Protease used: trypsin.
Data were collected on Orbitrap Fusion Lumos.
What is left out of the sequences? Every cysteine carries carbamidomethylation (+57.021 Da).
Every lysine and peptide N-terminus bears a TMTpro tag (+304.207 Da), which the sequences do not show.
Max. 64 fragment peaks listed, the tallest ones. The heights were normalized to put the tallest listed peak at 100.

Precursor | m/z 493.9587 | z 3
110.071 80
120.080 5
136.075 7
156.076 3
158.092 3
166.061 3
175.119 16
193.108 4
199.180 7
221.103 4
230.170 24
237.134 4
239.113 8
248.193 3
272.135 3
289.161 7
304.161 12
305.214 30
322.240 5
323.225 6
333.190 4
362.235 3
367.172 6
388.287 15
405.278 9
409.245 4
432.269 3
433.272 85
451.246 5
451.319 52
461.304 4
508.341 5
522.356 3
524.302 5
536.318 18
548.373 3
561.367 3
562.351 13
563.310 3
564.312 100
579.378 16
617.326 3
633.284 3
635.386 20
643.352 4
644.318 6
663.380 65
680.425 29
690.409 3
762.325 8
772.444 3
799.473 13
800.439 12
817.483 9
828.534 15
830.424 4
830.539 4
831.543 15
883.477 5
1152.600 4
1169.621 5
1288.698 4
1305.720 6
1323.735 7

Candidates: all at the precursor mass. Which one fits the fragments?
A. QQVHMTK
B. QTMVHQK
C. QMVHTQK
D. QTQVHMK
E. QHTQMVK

Choice C (QMVHTQK). The matched b and y ions number 3 for A, 5 for B, 11 for C, 3 for D and 3 for E.

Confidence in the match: 99%
Fragment assignments: {"451.319": "y1+", "579.378": "y2+", "680.425": "y3+", "817.483": "y4+", "409.245": "y4++", "524.302": "y6++", "433.272": "b1+", "564.312": "b2+", "663.380": "b3+", "800.439": "b4+", "451.246": "b5++", "561.367": "y2-H2O+", "562.351": "y2-NH3+", "799.473": "y4-H2O+", "883.477": "b5-H2O+", "405.278": "a1+", "536.318": "a2+", "635.386": "a3+", "772.444": "a4+", "221.103": "internal-HT-H2O", "237.134": "internal-VH", "239.113": "internal-HT", "367.172": "internal-HTQ", "110.071": "Imm-H", "305.214": "intact tag"}